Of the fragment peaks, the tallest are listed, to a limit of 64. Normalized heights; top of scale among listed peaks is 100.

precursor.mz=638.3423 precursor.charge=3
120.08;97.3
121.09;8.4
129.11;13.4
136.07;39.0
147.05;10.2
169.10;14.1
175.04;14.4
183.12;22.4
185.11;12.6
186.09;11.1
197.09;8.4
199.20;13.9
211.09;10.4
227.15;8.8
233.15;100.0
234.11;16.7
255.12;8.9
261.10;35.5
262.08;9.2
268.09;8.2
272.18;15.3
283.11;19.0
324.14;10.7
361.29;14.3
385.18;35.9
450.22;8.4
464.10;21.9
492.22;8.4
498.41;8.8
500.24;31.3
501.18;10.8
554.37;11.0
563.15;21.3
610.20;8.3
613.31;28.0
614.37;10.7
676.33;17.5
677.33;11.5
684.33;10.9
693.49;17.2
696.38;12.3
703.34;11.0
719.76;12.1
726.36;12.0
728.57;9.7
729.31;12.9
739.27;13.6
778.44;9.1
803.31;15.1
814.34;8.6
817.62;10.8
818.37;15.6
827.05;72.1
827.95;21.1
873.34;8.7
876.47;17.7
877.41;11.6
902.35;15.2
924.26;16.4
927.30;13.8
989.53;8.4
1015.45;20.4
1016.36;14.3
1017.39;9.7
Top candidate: FLPVAHTC(+57.02)FNLLDLPR [near certain, 99%]
Modifications: carbamidomethylation on C8
Elemental formula: C89H137N23O22S
Theoretical neutral mass: 1912.0029 Da
Mass error: +1.1 ppm
Protein match: HECT and RLD domain containing E3 ubiquitin ligase 4, isoform C (Herc4, E8NHA2)
Measured neutral mass: 1912.005 Da
Stretches of unproven order: F1-L2, H6-N10
Marked peaks: [(175.04, "y1 +R"), (272.18, "y2 +P"), (385.18, "y3 +L"), (500.24, "y4 +D"), (613.31, "y5 +L"), (726.36, "y6 +L"), (693.49, "y11++"), (729.31, "y12++ +A"), (778.44, "y13++ +V"), (827.05, "y14++ +P"), (261.10, "b2 +FL"), (255.12, "y2-NH3"), (233.15, "a2"), (120.08, "imm(F)"), (501.18, "y4 isotope"), (614.37, "y5 isotope")]

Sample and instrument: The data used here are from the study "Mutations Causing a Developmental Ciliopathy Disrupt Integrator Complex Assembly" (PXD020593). The study's record names Drosophila melanogaster and Homo sapiens. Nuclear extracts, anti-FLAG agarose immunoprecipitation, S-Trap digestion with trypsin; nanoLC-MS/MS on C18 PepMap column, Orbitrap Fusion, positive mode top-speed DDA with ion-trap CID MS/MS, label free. Sample conditions: strain: S2. Proteins were subjected to digestion with trypsin. The mass spectrometer was Orbitrap Fusion. Fragment masses are of low resolution, good to about 0.5 m/z.